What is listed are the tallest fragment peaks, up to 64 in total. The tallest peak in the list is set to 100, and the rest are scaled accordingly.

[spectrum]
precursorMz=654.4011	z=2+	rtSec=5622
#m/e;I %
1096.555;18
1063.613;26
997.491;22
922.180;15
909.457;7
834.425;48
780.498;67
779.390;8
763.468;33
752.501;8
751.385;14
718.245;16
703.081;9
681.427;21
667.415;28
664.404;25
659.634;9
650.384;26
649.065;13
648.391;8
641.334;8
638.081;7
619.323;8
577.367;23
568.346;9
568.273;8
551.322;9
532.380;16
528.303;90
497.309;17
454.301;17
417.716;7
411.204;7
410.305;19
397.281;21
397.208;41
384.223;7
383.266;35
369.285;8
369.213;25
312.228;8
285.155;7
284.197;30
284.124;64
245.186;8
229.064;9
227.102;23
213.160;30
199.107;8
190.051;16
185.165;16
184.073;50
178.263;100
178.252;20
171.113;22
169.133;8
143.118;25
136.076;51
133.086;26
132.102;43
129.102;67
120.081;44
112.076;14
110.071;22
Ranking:
1. IGIIVANVPEGLL (very strong)
Error: +1.2 ppm
Share of listed intensity explained: 38%
Observed mass: 1306.788 Da
Residues whose order the peaks leave open: I1-G2, V5-N7, P9-G11
Marked peaks: {"132.10": "y_1", "143.12": "a_2", "171.11": "b_2", "245.19": "y_2", "284.12": "int(PEG)", "284.20": "b_3", "285.16": "int(VAN)", "369.29": "a_4", "383.27": "int(GIIV)", "384.22": "int(VANV)", "397.21": "int(PEGL)", "397.28": "b_4", "528.30": "y_5", "664.40": "b_7-17", "681.43": "b_7", "752.50": "a_8", "763.47": "b_8-17", "780.50": "b_8", "1063.61": "b_11"}

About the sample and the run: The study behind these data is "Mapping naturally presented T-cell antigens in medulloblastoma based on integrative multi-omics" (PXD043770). Sample from Homo sapiens. Conditions of this sample: material: brain tumor tissue; clinical group: medulloblastoma; extract: HLA class II immunoprecipitation (Tü39 and L243). Digestion protocol: none (no protease). Data were collected with HCD fragmentation on Orbitrap Fusion Lumos.